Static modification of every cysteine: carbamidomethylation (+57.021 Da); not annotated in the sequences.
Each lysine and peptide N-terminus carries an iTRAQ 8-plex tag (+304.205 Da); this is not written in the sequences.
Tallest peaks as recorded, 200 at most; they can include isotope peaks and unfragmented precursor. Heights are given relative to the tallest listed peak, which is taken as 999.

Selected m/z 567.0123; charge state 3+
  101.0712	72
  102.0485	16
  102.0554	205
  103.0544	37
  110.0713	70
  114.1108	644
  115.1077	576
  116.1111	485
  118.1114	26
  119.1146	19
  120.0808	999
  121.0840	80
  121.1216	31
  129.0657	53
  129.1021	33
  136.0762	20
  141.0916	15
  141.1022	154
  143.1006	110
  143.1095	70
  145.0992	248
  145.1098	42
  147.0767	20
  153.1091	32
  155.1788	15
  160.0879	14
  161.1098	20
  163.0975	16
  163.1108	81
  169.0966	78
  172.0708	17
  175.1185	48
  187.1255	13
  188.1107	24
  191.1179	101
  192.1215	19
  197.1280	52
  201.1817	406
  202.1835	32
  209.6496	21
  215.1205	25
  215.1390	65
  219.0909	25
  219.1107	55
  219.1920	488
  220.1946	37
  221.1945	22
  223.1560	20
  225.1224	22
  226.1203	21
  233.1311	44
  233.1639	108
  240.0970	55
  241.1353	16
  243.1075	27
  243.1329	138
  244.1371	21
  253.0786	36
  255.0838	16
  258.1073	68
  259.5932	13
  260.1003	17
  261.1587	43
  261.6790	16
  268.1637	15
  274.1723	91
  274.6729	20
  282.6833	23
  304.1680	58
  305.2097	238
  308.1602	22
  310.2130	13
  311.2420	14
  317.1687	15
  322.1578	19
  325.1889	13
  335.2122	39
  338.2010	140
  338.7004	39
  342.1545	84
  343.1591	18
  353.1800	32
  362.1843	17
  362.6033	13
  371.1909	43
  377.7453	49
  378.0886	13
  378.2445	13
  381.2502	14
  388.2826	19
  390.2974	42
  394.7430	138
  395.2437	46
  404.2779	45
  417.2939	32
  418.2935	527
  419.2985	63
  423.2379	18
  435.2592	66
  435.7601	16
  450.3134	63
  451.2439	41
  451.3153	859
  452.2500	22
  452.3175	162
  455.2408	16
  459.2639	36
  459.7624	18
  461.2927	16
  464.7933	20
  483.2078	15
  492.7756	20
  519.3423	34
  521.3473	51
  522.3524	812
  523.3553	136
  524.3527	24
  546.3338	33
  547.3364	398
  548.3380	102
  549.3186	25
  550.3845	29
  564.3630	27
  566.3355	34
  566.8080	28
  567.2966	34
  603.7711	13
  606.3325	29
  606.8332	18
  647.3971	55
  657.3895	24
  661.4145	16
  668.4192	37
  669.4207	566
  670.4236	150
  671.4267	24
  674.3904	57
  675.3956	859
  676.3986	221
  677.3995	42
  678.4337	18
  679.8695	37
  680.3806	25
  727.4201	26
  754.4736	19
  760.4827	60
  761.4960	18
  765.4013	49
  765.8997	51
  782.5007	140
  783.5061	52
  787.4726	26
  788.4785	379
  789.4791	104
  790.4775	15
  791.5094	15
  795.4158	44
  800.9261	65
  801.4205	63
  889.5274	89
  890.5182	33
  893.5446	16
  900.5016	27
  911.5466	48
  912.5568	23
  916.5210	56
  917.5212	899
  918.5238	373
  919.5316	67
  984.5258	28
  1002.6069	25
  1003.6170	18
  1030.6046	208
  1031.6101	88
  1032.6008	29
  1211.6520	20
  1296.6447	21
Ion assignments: 451.3153 = y1 +K; 522.3524 = y2 +A; 261.6790 = y2 2+; 669.4207 = y3 +F; 335.2122 = y3 2+; 782.5007 = y4 +I; 911.5466 = y5 +E; 418.2935 = b1 +I; 547.3364 = b2 +E; 675.3956 = b3 +Q; 788.4785 = b4 +L; 917.5212 = b5 +E; 1030.6046 = b6 +I; 657.3895 = b3-H2O; 900.5016 = b5-NH3; 390.2974 = a1; 519.3423 = a2; 647.3971 = a3; 760.4827 = a4; 889.5274 = a5; 1002.6069 = a6; 191.1179 = internal FA-CO; 215.1390 = internal LE-CO; 219.1107 = internal FA; 225.1224 = internal LE-H2O; 233.1639 = internal IF-CO; 240.0970 = internal EQ-H2O; 243.1329 = internal LE; 258.1073 = internal EQ; 261.1587 = internal IF; 353.1800 = internal EQL-H2O; 371.1909 = internal EQL; 101.0712 = imm. Q; 102.0554 = imm. E; 305.2097 = cleaved tag; 114.1108 = reporter; 115.1077 = reporter; 116.1111 = reporter; 118.1114 = reporter; 119.1146 = reporter; 121.1216 = reporter; 192.1215 = internal FA-CO 13C; 244.1371 = internal LE 13C; 419.2985 = b1 13C; 452.3175 = y1 13C; 523.3553 = y2 13C; 548.3380 = b2 13C; 670.4236 = y3 13C; 671.4267 = y3 13C2; 676.3986 = b3 13C; 677.3995 = b3 13C2; 783.5061 = y4 13C; 789.4791 = b4 13C; 790.4775 = b4 13C2; 912.5568 = y5 13C; 918.5238 = b5 13C; 919.5316 = b5 13C2; 1003.6170 = a6 13C; 1031.6101 = b6 13C
Peptide call: IEQLEIFAK - 0.99
Modified residues: only the fixed ones
Chemical formula: C65[13C]14H131N17[15N]2O21
Theoretical neutral mass: 1698.0177 Da
Mass error: -1.6 ppm
Explained intensity: 64%
Cleavages seen: 8 of 8
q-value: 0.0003
Measured neutral mass: 1698.015 Da
Order not shown by the fragments: none

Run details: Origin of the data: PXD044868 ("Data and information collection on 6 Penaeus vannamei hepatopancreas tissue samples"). The sample was prepared from Penaeus vannamei. Sample conditions: material: hepatopancreas; treatment: white spot syndrome virus infection; time: 12 h post infection. The enzyme used for digestion was trypsin. Data acquired on Q Exactive HF.